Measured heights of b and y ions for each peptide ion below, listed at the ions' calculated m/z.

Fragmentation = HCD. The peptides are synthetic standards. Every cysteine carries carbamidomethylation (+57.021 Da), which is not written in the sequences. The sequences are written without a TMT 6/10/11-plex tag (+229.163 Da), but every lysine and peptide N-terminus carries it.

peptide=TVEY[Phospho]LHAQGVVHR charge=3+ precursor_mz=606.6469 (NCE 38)
175.12	83	y1
312.18	16	y2
331.22	16	b1
411.25	20	y3
430.29	17	b2
452.25	23	y8^2
526.75	68	b6^2
559.33	65	b3
562.27	21	b7^2
567.34	64	y5
626.30	18	b8^2
654.81	17	b9^2
695.39	67	y6
704.35	12	b10^2
753.88	5	b11^2
766.43	100	y7
802.36	56	b4
822.41	3	b12^2
903.49	18	y8
915.44	52	b5
1016.57	2	y9
1052.50	2	b6

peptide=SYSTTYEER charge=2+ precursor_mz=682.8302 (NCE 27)
175.12	47	y1
304.16	100	y2
317.20	13	b1
433.20	2	y3
480.27	6	b2
567.30	4	b3
596.27	3	y4
668.35	8	b4
697.32	2	y5
769.39	10	b5
798.36	3	y6
885.39	5	y7
932.46	7	b6
1048.46	5	y8
1061.50	36	b7
1190.54	12	b8

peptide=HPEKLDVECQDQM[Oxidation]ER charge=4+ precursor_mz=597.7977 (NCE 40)
175.12	15	y1
184.12	5	b1^2
297.17	10	b3^2
304.16	6	y2
317.53	13	b4^3
355.23	6	b5^3
367.23	64	b1
393.57	64	b6^3
426.59	5	b7^3
451.20	6	y3
469.61	4	b8^3
475.79	13	b4^2
532.34	6	b5^2
579.26	10	y4
589.85	100	b6^2
593.32	3	b3
639.38	15	b7^2
694.28	14	y5
703.91	20	b8^2
783.92	1	b9^2
822.34	6	y6
905.46	1	b11^2
982.37	4	y7

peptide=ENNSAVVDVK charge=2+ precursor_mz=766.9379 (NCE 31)
359.21	17	b1
376.28	26	y1
473.26	6	b2
475.34	100	y2
587.30	12	b3
590.37	20	y3
674.33	11	b4
689.44	14	y4
745.37	18	b5
788.51	13	y5
844.44	23	b6
859.55	10	y6
943.50	18	b7
946.58	9	y7
1058.53	96	b8
1060.62	5	y8
1157.60	16	b9
1174.66	13	y9

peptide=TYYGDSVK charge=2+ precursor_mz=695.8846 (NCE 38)
331.22	81	b1
376.28	87	y1
475.34	19	y2
494.28	51	b2
562.38	100	y3
657.34	24	b3
677.40	11	y4
714.37	10	b4
734.42	37	y5
829.39	69	b5
897.49	26	y6
916.42	21	b6
1015.49	10	b7
1060.55	20	y7

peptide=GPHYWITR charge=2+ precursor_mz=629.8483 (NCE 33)
175.12	100	y1
276.17	12	y2
287.19	46	b1
342.69	53	b4^2
389.25	10	y3
435.73	70	b5^2
486.76	5	y7^2
492.27	35	b6^2
521.30	47	b3
542.79	21	b7^2
575.33	21	y4
684.37	58	b4
738.39	16	y5
870.45	26	b5
875.45	7	y6
972.51	33	y7
983.53	22	b6
1084.58	28	b7

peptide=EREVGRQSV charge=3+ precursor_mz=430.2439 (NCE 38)
118.09	29	y1
205.12	30	y2
258.16	52	b2^2
322.68	25	b3^2
323.19	6	y6^2
359.21	32	b1
372.22	19	b4^2
400.73	25	b5^2
465.76	21	y8^2
478.78	76	b6^2
546.30	100	y5
645.37	38	y6
774.41	19	y7

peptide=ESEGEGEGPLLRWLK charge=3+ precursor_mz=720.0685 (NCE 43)
359.21	73	b1
376.28	100	y1
416.27	3	y4^2
446.24	33	b2
472.82	2	y5^2
489.36	62	y2
575.29	48	b3
577.88	2	y7^2
606.39	24	y8^2
632.31	41	b4
675.44	53	y3
699.43	9	y10^2
742.38	7	b12^2
761.35	59	b5
792.46	6	y12^2
818.37	53	b6
831.54	3	y4
835.42	2	b13^2
856.98	2	y13^2
900.50	4	y14^2
944.62	4	y5
947.42	45	b7
1004.44	86	b8
1101.49	6	b9
1154.76	4	y7
1211.78	9	y8
1214.57	10	b10
1327.66	4	b11
1397.85	7	y10
1583.91	5	y12